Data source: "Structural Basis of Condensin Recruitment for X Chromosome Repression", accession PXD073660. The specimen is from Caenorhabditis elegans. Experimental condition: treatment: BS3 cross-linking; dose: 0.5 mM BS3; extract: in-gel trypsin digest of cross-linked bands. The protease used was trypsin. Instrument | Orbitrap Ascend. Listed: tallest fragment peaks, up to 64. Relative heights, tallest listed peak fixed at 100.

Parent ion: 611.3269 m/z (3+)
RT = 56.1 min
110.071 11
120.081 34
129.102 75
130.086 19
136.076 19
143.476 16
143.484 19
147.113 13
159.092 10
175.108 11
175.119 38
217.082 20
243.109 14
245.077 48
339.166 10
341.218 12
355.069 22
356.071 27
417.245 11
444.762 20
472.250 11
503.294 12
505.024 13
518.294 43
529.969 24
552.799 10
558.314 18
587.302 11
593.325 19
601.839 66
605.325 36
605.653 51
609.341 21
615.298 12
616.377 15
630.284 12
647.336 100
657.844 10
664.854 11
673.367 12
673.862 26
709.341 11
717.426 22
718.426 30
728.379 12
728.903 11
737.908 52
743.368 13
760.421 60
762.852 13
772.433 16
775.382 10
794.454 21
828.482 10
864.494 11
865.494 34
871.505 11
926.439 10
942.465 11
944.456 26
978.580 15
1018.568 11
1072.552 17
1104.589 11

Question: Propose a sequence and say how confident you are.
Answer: DEIKELTDKIETLER [0.99]

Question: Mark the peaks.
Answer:
y1	175.119
a2	217.082
b2	245.077
y3	417.245
y7²⁺	444.762
y4	518.294
y13³⁺	529.969
y9²⁺	552.799
a5	587.302
b10²⁺	593.325
precursor-H2O³⁺	605.325
precursor-NH3³⁺	605.653
y10²⁺	609.341
b5	615.298
y5	647.336
b11²⁺	657.844
y11-H2O²⁺	664.854
y11²⁺	673.862
b6	728.379
y12-H2O²⁺	728.903
y12²⁺	737.908
y6	760.421
y13²⁺	794.454
b8-H2O	926.439
b8	944.456
b9	1072.552
y9	1104.589